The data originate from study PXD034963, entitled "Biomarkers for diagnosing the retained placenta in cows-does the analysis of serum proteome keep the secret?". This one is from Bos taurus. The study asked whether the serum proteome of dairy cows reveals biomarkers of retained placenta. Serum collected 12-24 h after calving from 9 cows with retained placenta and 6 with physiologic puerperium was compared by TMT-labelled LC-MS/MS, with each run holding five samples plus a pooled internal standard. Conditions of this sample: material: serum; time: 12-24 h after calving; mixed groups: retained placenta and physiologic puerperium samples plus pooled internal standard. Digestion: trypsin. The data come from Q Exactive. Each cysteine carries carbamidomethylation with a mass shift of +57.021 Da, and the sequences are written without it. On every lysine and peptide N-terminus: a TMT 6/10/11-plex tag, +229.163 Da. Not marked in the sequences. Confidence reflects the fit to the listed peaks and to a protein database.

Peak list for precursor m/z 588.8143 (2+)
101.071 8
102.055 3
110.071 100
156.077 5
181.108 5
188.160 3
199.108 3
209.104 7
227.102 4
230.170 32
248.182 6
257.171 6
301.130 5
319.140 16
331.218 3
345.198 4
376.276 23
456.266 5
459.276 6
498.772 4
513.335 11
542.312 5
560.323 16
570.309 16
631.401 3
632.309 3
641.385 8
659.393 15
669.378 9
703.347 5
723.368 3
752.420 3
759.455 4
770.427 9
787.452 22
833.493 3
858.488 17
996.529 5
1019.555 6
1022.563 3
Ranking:
1) TQTVQAHY	99%
Modifications: only the fixed ones | Calculated mass: 1175.6138 Da | Precursor mass error: +0.2 ppm | Explained intensity: 68% | Backbone bonds with an ion: 6 of 7 | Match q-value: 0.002 | From protein: Alpha-2-macroglobulin (A2M, Q7SIH1) | Protein's organism: Bos taurus | Cleavage: one end was not made by the enzyme
Ions assigned:
319.140 → y2+
331.218 → b1+
459.276 → b2+
560.323 → b3+
659.393 → b4+
787.452 → b5+
858.488 → b6+
301.130 → y2-H2O+
542.312 → b3-H2O+
641.385 → b4-H2O+
770.427 → b5-NH3+
631.401 → a4+
759.455 → a5+
181.108 → int(AH-CO)
209.104 → int(AH)
101.071 → immonium Q
110.071 → immonium H
230.170 → whole tag